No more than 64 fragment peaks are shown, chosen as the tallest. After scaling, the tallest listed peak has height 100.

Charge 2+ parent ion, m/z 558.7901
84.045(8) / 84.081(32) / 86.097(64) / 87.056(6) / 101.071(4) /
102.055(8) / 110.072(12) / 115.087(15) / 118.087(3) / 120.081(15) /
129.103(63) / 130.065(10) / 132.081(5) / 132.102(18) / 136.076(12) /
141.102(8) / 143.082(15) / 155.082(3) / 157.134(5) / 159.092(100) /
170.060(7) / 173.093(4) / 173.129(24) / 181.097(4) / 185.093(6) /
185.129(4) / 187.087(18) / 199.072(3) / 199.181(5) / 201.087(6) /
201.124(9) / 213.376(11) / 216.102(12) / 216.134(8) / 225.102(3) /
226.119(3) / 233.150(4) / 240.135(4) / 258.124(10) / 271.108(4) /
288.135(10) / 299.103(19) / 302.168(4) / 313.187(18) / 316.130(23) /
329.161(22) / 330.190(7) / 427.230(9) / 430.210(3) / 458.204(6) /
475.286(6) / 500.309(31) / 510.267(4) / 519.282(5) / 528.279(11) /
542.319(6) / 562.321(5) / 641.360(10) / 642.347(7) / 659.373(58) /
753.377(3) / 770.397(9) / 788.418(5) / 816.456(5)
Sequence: AAWEPSKNTL (prob. 99%)
PTMs: none; Chemical formula: C50H77N13O16; Calculated monoisotopic mass: 1115.5611 Da; Explained intensity: 59%; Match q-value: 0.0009; Protein match: E3 ubiquitin-protein ligase MIB1 (MIB1, Q86YT6); Residues: 729-738
Ion assignments: y1 = 132.102, y2 = 233.150, y4 = 475.286, y5 = 562.321, y6 = 659.373, y6(2+) = 330.190, y7 = 788.418, b2 = 143.082, b3 = 329.161, b4 = 458.204, y6-H2O = 641.360, y6-NH3 = 642.347, a2 = 115.087, a4 = 430.210, int(PS) = 185.093, int(SK) = 216.134, int(AW) = 258.124, int(WE-CO) = 288.135, int(PSK) = 313.187, int(WE) = 316.130, int(PSKN) = 427.230, int(PSKNT) = 528.279, immonium E-H2O = 84.045, immonium K-NH3 = 84.081, immonium L/I = 86.097, immonium N = 87.056, immonium E = 102.055, immonium W = 159.092

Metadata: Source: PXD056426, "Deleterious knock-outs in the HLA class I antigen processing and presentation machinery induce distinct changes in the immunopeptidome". Sample species: Homo sapiens. Sample preparation did not include digestion with a protease. Fragment spectra were generated by HCD and measured on Q Exactive HF.